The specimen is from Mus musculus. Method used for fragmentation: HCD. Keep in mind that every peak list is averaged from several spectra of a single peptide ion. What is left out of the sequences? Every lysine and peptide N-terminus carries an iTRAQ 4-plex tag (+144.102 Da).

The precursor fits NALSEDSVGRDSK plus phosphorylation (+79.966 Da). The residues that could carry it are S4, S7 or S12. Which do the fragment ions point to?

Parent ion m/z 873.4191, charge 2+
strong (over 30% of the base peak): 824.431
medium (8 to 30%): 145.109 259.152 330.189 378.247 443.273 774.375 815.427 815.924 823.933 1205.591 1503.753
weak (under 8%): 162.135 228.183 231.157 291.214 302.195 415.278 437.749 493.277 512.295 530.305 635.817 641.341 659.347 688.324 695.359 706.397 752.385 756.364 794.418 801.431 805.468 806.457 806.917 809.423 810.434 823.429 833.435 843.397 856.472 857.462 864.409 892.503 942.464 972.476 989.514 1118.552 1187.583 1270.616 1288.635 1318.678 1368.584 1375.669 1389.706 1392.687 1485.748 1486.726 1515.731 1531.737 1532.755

The site turns out to be S7: NALSEDS(ph)VGRDSK. It is S7, and not S4, that fits b4 at 530.305, b5 at 659.347 and b6 at 774.375. ion(s): y2 at 378.247, y5 at 706.397 and y6 at 805.468 | fits: S7 | does not fit: S12.

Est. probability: 0.99
Ions assigned: 824.431 (precursor-H3PO4 2+), 378.247 (y2), 443.273 (b3), 774.375 (b6), 330.189 (b2), 1205.591 (y10-H3PO4), 259.152 (b1), 145.109 (tag ion), 1270.616 (b11-H3PO4), 415.278 (a3), 706.397 (y5), 805.468 (y6), 989.514 (y8-H3PO4), 512.295 (b4-H2O), 1118.552 (y9-H3PO4), 843.397 (b7-H3PO4), 1389.706 (y12-H3PO4), 1318.678 (y11-H3PO4), 659.347 (b5), 530.305 (b4), 493.277 (y3), 291.214 (y1), 641.341 (b5-H2O), 942.464 (b8-H3PO4), 302.195 (a2), 864.409 (precursor-H2O 2+), 1368.584 (b11), 231.157 (a1), 437.749 (y7-H3PO4 2+), 635.817 (b11-H3PO4 2+), 756.364 (b6-H2O), 695.359 (y12-H3PO4 2+)